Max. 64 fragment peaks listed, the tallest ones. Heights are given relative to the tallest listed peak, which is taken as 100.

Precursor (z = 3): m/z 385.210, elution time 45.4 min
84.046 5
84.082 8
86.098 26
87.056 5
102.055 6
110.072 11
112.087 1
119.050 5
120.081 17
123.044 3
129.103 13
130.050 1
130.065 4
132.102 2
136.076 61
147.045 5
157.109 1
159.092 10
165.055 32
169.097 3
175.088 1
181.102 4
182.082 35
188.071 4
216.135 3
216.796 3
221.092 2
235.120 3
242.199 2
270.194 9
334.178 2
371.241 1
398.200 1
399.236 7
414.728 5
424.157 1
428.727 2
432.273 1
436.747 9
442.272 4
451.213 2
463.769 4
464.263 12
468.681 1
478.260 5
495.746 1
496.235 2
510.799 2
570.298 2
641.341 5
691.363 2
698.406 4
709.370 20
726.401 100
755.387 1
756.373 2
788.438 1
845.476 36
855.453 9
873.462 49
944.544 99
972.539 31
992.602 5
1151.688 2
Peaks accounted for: 726.401: b6 | 944.544: a8 | 136.076: imm. Y | 873.462: b7 | 845.476: a7 | 182.082: y1 | 972.539: b8 | 86.098: imm. L/I | 709.370: b6-NH3 | 120.081: imm. F | 270.194: b2 | 855.453: b7-H2O | 399.236: b3 | 102.055: imm. E | 478.260: b8-NH3^2+ | 84.046: imm. E-H2O | 641.341: y5 | 87.056: imm. N | 698.406: a6 | 428.727: b7-NH3^2+ | 570.298: b5 | 242.199: a2 | 112.087: imm. R-NH3 | 755.387: y6 | 371.241: a3
Candidate: RLENGRFVY
Probability: 0.99
Modified residues: none
Formula: C52H80N16O14
Theoretical neutral mass: 1152.6040 Da
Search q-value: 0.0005
Protein match: Transcriptional enhancer factor TEF-5 (TEAD3, Q99594)
Taxon: Homo sapiens
Neutral mass: 1152.608 Da
Residues the ladder does not order: R1-L2

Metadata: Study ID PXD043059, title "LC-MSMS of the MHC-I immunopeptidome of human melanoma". Source species: Homo sapiens. Sample conditions: extract: MHC class I immunoprecipitated peptides. Measurement was carried out with no protease digestion. Data acquired on orbitrap.